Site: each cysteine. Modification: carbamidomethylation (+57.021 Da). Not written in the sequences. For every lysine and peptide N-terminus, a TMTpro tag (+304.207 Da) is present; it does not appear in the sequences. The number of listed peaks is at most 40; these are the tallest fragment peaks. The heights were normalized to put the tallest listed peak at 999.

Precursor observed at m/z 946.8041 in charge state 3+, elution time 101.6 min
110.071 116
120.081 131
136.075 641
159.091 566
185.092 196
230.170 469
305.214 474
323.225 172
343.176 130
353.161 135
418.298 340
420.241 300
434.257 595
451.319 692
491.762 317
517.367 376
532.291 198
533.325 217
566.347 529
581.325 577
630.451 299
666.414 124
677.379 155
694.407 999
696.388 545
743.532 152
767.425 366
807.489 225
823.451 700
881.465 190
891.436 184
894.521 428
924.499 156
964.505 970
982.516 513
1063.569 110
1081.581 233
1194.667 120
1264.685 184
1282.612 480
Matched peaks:
120.081 imm F
136.075 imm Y
159.091 imm W
185.092 int. PS
305.214 intact tag
434.257 b1
451.319 y1
532.291 y6-NH3²⁺
566.347 y2
581.325 b2
666.414 a3
677.379 y3-NH3
694.407 b3
807.489 y4
823.451 b4
894.521 y5
924.499 b5
1063.569 y6-NH3
1264.685 y8
1282.612 b8
ID: EFLETQDDYEPSWSLQDK (prob. 0.99)
PTMs: only the fixed ones; Molecular formula: C115[13C]14H190N24[15N]4O43; Precursor mass error: +0.4 ppm; Intensity explained: 57%; Bond coverage: 11 of 17; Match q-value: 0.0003; Protein match: ADP-ribosylation factor GTPase-activating protein 1 (Arfgap1, Q9EPJ9); Protein positions: 85-102; Organism: Mus musculus; Observed mass: 2837.390 Da

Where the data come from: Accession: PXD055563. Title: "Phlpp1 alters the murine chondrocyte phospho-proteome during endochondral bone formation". The sample was obtained from Mus musculus. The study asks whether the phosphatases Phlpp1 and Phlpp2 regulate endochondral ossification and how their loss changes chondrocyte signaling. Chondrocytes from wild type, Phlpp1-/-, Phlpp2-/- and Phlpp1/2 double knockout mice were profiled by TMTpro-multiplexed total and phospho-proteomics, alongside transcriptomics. The sample: material: chondrocytes; extract: total protein (unenriched); fraction: 06. Cleaved with trypsin. The instrument in this experiment was Orbitrap Fusion Lumos.